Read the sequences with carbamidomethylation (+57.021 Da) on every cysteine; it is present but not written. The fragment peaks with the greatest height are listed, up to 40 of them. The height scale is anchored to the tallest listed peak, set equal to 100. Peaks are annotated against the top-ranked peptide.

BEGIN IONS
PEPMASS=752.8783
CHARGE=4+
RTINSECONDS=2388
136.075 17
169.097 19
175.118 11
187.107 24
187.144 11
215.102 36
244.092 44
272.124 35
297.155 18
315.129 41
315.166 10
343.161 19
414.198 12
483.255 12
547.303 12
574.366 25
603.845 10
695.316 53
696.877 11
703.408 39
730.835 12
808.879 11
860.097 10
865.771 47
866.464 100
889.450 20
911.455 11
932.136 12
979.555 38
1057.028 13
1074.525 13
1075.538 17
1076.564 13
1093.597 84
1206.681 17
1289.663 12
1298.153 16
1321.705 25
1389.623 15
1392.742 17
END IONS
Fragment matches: y1 +R 175.12; y5 574.37; y6 +E 703.41; y7 +Y 866.46; y8 +L 979.56; y9 +N 1093.60; y9^2 547.30; y10 +I 1206.68; y10^2 603.85; y11 +D 1321.71; y12 +A 1392.74; y12^2 696.88; y18^2 1057.03; y23^2 1298.15; y23^3 865.77; y24^3 +A 889.45; y26^3 +GA 932.14; b2 +VD 215.10; b3 +G 272.12; b4 +A 343.16; b5 +A 414.20; b16^2 808.88; y9-NH3 1076.56; a2 187.11; a4 315.17; int. AP 169.10; int. DGA 244.09; int. GAAP 297.16; int. DGAA 315.13; int. PTGNI 483.26; Imm-Y 136.08
Sequence: VDGAAPTGNIKNDAYEADINLYETGLKR
Confidence in the match: 99%
Elemental formula: C130H206N36O46
Explained intensity: 84%
Bond coverage: 14 of 27
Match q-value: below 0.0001
Measured neutral mass: 3007.484 Da
Residues whose order the peaks leave open: V1-D2, P6-I10, K11-E16, T24-K27

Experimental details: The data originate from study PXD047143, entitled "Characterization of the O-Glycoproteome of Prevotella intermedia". The sample analysed here came from Prevotella intermedia ATCC 25611 = DSM 20706. Prevotella intermedia was fractionated into membrane, soluble, detergent-extracted inner membrane and outer membrane vesicle samples to characterise its O-glycoproteome. Some membrane and vesicle samples were partially deglycosylated with trifluoromethanesulfonic acid. Proteins were separated by SDS-PAGE into 12 gel segments, digested and analysed by LC-MS/MS. The sample: strain: ATCC 25611. Proteins were digested with trypsin. The data come from Orbitrap Fusion Lumos.